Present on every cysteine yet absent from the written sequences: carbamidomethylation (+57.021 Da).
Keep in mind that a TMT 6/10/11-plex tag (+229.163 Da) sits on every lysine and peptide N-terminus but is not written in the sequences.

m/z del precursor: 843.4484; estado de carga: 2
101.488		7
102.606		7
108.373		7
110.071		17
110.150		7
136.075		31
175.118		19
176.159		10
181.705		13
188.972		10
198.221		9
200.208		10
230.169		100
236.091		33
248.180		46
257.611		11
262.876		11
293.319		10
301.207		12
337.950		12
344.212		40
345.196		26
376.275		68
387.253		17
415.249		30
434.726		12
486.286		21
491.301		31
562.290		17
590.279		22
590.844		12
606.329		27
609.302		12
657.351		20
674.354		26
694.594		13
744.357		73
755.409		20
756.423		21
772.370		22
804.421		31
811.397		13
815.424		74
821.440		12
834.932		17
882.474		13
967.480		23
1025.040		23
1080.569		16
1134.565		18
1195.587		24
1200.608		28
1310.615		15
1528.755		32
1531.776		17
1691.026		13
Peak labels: y(1) +K 376.275, y(2) +D 491.301, y(3) +N(+0.98) 606.329, y(5) +YI 882.474, y(8) +GNF 1200.608, b(1) +N 344.212, b(2) +A 415.249, b(3) +A 486.286, b(5) +GN 657.351, b(6) +F 804.421, b(7) +Y 967.480, b(8) +I 1080.569, b(9) +N(+0.98) 1195.587, b(10) +D 1310.615, a(2) 387.253, parent-NH3²⁺ 834.932, Imm-Y 136.075, whole tag 230.169
Sequence: NAAGNFYIN(+0.98)DK - 99%
Modified residues: deamidation on N9; Monoisotopic mass: 1684.8826 Da; Precursor error: -0.2 ppm; Intensity explained: 43%; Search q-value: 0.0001; Species: Felis catus; Observed mass: 1684.882 Da; Residues the ladder does not order: G4-N5

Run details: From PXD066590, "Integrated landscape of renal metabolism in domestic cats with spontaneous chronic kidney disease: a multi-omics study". Source species: Felis catus. Recorded for this sample: material: kidney cortex. Proteins were proteolysed with trypsin. Note that the instrument was Orbitrap Fusion Lumos.